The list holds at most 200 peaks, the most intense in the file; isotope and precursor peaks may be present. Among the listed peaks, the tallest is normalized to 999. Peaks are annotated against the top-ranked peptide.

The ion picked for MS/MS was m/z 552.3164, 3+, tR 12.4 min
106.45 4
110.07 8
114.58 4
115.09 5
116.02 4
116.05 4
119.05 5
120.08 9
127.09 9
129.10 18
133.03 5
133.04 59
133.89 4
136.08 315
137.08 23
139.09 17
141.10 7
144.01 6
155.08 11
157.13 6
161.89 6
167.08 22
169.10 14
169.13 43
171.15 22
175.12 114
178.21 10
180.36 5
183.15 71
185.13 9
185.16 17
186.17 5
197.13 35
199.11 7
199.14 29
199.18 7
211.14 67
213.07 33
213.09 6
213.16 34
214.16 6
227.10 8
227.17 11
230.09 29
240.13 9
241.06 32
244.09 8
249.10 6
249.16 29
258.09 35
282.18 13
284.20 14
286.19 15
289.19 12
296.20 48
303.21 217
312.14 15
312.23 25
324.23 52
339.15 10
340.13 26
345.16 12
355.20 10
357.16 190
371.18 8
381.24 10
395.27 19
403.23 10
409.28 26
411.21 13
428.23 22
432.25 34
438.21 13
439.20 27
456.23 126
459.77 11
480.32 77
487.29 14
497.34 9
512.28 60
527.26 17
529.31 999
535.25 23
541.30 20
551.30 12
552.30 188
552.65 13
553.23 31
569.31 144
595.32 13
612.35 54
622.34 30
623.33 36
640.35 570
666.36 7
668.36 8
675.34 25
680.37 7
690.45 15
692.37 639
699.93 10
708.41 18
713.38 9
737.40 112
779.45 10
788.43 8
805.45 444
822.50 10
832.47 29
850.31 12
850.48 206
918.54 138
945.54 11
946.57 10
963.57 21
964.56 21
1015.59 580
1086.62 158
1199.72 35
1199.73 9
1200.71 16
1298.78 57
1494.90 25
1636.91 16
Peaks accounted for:
529.31	y4
692.37	y5
1015.59	y8
640.35	b6
805.45	y6
136.08	imm(Y)
303.21	y2
850.48	b8
357.16	b3
1086.62	y9
569.31	b5
918.54	y7
456.23	b4
175.12	y1
737.40	b7
480.32	int(PVVLA)
183.15	int(PL-CO)
211.14	int(PL)
512.28	y4-NH3
133.04	a1
1298.78	y11
612.35	a6
324.23	int(PLL)
296.20	int(PVV)
169.13	int(PV-CO)
1199.72	y10
258.09	b2
197.13	int(PV)
213.16	int(VL)
432.25	y3
622.34	b6-H2O
199.14	int(VV)
230.09	a2
832.47	b8-H2O
409.28	int(PVVL)
675.34	y5-NH3
312.23	int(VVL)
1494.90	y13
137.08	imm(Y) isotope
171.15	int(VV-CO)
428.23	a4
963.57	b9
395.27	int(LAPL)
185.16	int(VL-CO)
286.19	y2-NH3
487.29	int(PLLY)
169.10	int(AP)
284.20	int(VLA)
282.18	int(LAP)
438.21	b4-H2O
227.17	int(LL)
459.77	y7 2+
403.23	y6 2+
355.20	int(PEK)
339.15	b3-H2O
713.38	int(PLLYPE)
185.13	int(LA)
788.43	y6-NH3
227.10	int(PE)
141.10	int(AP-CO)
199.18	int(LL-CO)
199.11	int(PE-CO)
157.13	int(LA-CO)
186.17	int(VL-CO) isotope
Assignment: C(cam)PVVLAPLLYPEKR
Reliability: secure
Modified residues: carbamidomethylation on C1; Molecular formula: C77H127N19O19S; Calculated mass: 1653.9276 Da; Explained intensity: 87%; Neutral mass: 1653.927 Da; Stretches of unproven order: none

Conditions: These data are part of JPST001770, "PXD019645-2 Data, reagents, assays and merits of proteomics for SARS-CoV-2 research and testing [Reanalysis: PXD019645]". Enzyme used for proteolysis: trypsin. Mass spectrometer used: Orbitrap Fusion Lumos.